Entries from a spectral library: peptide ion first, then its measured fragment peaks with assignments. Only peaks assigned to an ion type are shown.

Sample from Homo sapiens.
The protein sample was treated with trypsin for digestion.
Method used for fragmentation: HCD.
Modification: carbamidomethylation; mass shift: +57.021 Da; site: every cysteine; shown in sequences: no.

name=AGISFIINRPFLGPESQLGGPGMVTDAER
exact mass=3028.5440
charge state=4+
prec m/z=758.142
M/Z, relative abundance, ion
120.081, 44, immonium F
127.087, 101, internal GP-CO
155.081, 269, internal GP
171.113, 44, internal GI
175.119, 246, y(1)
201.123, 78, internal IS
207.113, 75, internal SF-CO
212.103, 72, internal GGP
216.098, 64, internal SQ
227.102, 121, internal PE
235.107, 83, internal SF
242.150, 50, b(3)
269.125, 45, internal GGPG
284.123, 66, internal GPE
286.122, 147, internal PGM
304.163, 50, y(2)
311.172, 48, b(4)-H2O
314.134, 43, internal PES
329.180, 87, b(4)
348.192, 60, internal ISF
375.198, 517, y(3)
385.189, 41, internal PGMV
448.257, 67, a(5)
458.239, 153, b(5)-H2O
476.251, 89, b(5)
488.232, 388, y(9)++
490.226, 241, y(4)
497.319, 41, internal IINR
516.742, 60, y(10)++
561.340, 61, a(6)
571.325, 101, b(6)-H2O
589.335, 91, b(6)
591.272, 999, y(5)
612.296, 45, internal PESQLG
690.341, 814, y(6)
798.452, 50, b(8)-H2O
821.381, 288, y(7)
850.461, 41, b(16)++
878.402, 360, y(8)
972.561, 180, b(9)
975.454, 305, y(9)
1032.480, 107, y(10)
1089.490, 342, y(11)
1202.581, 49, y(12)
1216.688, 64, b(11)
1329.773, 116, b(12)
1386.790, 58, b(13)
How sure: 99%

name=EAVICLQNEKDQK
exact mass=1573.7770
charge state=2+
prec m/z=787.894
M/Z, relative abundance, ion
129.102, 224, y(1)-H2O
130.086, 98, y(1)-NH3
133.042, 71, immonium C(cam)
147.112, 211, y(1)
173.091, 166, a(2)
183.076, 128, b(2)-H2O
201.086, 977, b(2)
246.127, 77, internal IC-CO
257.160, 186, y(2)-H2O
258.143, 341, y(2)-NH3
274.121, 126, internal IC
275.170, 431, y(2)
282.143, 193, b(3)-H2O
300.154, 999, b(3)
373.190, 43, internal VIC
385.244, 46, a(4)
390.195, 209, y(3)
395.223, 40, b(4)-H2O
402.180, 67, internal CLQ
413.238, 144, b(4)
518.290, 191, y(4)
555.257, 72, b(5)-H2O
573.268, 176, b(5)
581.779, 250, y(9)++
638.319, 485, y(10)++
647.333, 47, y(5)
687.847, 280, y(11)++
723.373, 81, y(12)++
761.376, 311, y(6)
778.890, 212, precursor-H2O++
779.387, 304, precursor-NH3++
872.412, 153, y(7)-NH3
889.436, 269, y(7)
985.490, 70, y(8)-NH3
1002.518, 454, y(8)
1145.527, 209, y(9)-NH3
1162.547, 920, y(9)
1275.637, 397, y(10)
1282.603, 45, b(11)-H2O
1300.619, 256, b(11)
How sure: 99%

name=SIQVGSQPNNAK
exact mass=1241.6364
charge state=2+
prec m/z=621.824
M/Z, relative abundance, ion
101.071, 420, immonium Q
129.102, 54, y(1)-H2O
145.060, 30, internal GS
147.113, 33, y(1)
173.128, 921, a(2)
183.112, 50, b(2)-H2O
200.139, 195, y(2)-H2O
201.123, 416, b(2)
212.102, 32, internal PN
218.149, 103, y(2)
228.133, 146, internal QV
242.149, 31, internal IQ
326.144, 54, internal PNN
329.181, 695, b(3)
332.191, 50, y(3)
397.181, 54, internal PNNA
428.248, 52, b(4)
446.235, 33, y(4)
512.762, 466, y(10)-H2O++
526.263, 120, y(5)-NH3
543.286, 799, y(5)
612.822, 34, precursor-H2O++
654.319, 91, y(6)-NH3
671.338, 53, y(6)
758.379, 168, y(7)
815.398, 999, y(8)
897.435, 45, y(9)-NH3
914.464, 531, y(9)
1025.493, 137, b(10)
1042.512, 133, y(10)
How sure: 99%

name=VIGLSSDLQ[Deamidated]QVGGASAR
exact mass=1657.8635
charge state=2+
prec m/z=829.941
M/Z, relative abundance, ion
101.072, 155, immonium Q
143.118, 52, internal IG-CO
171.113, 107, internal IG
175.119, 254, y(1)
185.165, 749, a(2)
201.124, 91, internal LS
213.160, 397, b(2)
229.119, 52, internal DL
246.157, 95, y(2)
258.145, 94, internal GLS
270.182, 780, b(3)
333.189, 142, y(3)
355.272, 266, a(4)
383.267, 94, b(4)
404.226, 106, y(4)
461.248, 149, y(5)
518.269, 999, y(6)
617.338, 372, y(7)
745.397, 477, y(8)
780.401, 53, y(16)++
874.438, 522, y(9)
987.523, 353, y(10)
1102.550, 249, y(11)
1189.583, 436, y(12)
1276.617, 992, y(13)
1446.723, 512, y(15)
How sure: 98%